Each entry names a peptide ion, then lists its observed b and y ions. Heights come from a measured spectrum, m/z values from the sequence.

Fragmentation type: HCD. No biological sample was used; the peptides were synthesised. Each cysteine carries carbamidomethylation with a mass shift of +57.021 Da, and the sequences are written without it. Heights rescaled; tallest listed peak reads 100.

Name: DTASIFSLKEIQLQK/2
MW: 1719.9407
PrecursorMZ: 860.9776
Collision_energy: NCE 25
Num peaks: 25
147.1128 46 y1
217.0819 15 b2
275.1714 54 y2
375.1510 46 b4
388.2554 46 y3
488.2351 23 b5
516.3140 38 y4
617.3637 46 y10²⁺
629.3981 31 y5
635.3035 15 b6
667.3535 15 b12²⁺
673.9058 31 y11²⁺
717.4218 69 y12²⁺
722.3356 15 b7
723.8956 23 b13²⁺
752.9403 38 y13²⁺
758.4407 46 y6
803.4642 54 y14²⁺
886.5356 62 y7
999.6197 38 y8
1086.6517 69 y9
1092.5571 31 b10
1205.6412 23 b11
1233.7201 100 y10
1333.6998 15 b12

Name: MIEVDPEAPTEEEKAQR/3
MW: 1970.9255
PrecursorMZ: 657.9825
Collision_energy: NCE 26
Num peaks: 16
175.1190 1 y1
245.1318 24 b2
374.1744 20 b3
473.2428 4 b4
502.3096 2 y4
544.2725 9 y9²⁺
579.7911 12 y10²⁺
588.2698 7 b5
644.3124 3 y11²⁺
692.8388 100 y12²⁺
750.3522 39 y13²⁺
799.8865 26 y14²⁺
864.4078 61 y15²⁺
920.9498 7 y16²⁺
1087.5378 17 y9
1158.5750 3 y10

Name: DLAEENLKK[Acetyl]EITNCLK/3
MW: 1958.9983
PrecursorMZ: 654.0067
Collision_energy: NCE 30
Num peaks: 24
147.1128 8 y1
229.1183 69 b2
260.1969 5 y2
300.1554 17 b3
420.2275 7 y3
429.1980 3 b4
524.2788 1 y8²⁺
534.2704 11 y4
558.2406 3 b5
588.3263 13 y9²⁺
635.3181 33 y5
644.8683 7 y10²⁺
701.8898 16 y11²⁺
748.4022 18 y6
766.4111 26 y12²⁺
830.9324 36 y13²⁺
866.4509 100 y14²⁺
877.4448 18 y7
913.4625 3 b8
1047.5503 19 y8
1083.5681 1 b9
1175.6453 8 y9
1212.6107 2 b10
1288.7294 1 y10

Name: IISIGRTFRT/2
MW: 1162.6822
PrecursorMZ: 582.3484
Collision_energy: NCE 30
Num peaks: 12
120.0655 23 y1
227.1754 90 b2
276.1666 10 y2
314.2074 32 b3
425.7483 8 y7²⁺
469.2643 30 y8²⁺
522.8193 100 b9²⁺
524.2827 23 y4
525.8063 45 y9²⁺
737.4053 8 y6
888.5302 8 b8
937.5214 17 y8

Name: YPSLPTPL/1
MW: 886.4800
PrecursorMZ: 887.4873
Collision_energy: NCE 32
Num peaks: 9
229.1547 100 y2
261.1234 9 b2
330.2024 4 y3
348.1554 22 b3
427.2551 26 y4
461.2395 11 b4
540.3392 3 y5
659.3399 13 b6
724.4240 3 y7

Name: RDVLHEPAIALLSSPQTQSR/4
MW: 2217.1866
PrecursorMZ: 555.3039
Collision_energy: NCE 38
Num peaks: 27
175.1190 7 y1
262.1510 6 y2
272.1353 2 b2
311.1770 10 b5²⁺
358.6879 28 y6²⁺
371.2037 1 b3
375.6983 28 b6²⁺
390.2096 6 y3
402.2039 2 y7²⁺
424.2247 31 b7²⁺
459.7432 100 b8²⁺
484.2878 11 b4
491.2572 31 y4
516.2853 65 b9²⁺
551.8038 99 b10²⁺
608.3458 12 b11²⁺
619.3158 25 y5
621.3467 15 b5
716.3686 57 y6
750.3893 33 b6
803.4006 11 y7
890.4326 21 y8
918.4792 6 b8
1003.5167 4 y9
1031.5632 3 b9
1102.6003 7 b10
1215.6844 2 b11

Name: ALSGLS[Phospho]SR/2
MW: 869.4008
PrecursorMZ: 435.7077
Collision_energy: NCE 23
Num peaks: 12
175.1190 4 y1
185.1284 39 b2
272.1605 7 b3
329.1819 3 b4
343.6471 13 y6²⁺
400.1891 6 y7²⁺
429.1494 6 y3
442.2660 2 b5
542.2334 4 y4
599.2549 17 y5
686.2869 100 y6
799.3710 1 y7

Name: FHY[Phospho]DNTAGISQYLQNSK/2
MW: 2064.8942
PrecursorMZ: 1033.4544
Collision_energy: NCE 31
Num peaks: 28
147.1128 8 y1
234.1448 16 y2
285.1346 100 b2
348.1878 41 y3
476.2463 38 y4
528.1642 47 b3
550.2159 5 b9²⁺
589.3304 39 y5
643.1912 32 b4
752.3937 37 y6
757.2341 27 b5
858.2818 18 b6
880.4523 13 y7
929.3189 32 b7
959.9202 31 y16²⁺
967.4843 72 y8
986.3404 31 b8
1080.5684 12 y9
1099.4244 46 b9
1137.5898 56 y10
1208.6270 38 y11
1309.6747 20 y12
1314.5150 12 b11
1423.7175 14 y13
1477.5784 13 b12
1538.7445 8 y14
1590.6625 7 b13
1781.7742 9 y15

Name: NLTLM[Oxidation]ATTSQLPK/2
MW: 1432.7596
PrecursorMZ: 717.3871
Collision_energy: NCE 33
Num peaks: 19
147.1128 17 y1
228.1343 75 b2
244.1656 100 y2
329.1819 38 b3
357.2496 17 y3
442.2660 3 b4
485.3082 4 y4
496.7577 10 y9²⁺
553.2997 9 y10²⁺
572.3402 19 y5
660.3385 3 b6
673.3879 24 y6
774.4356 45 y7
845.4727 74 y8
862.4339 2 b8
992.5081 60 y9
1077.5245 2 b10
1105.5922 31 y10
1206.6399 28 y11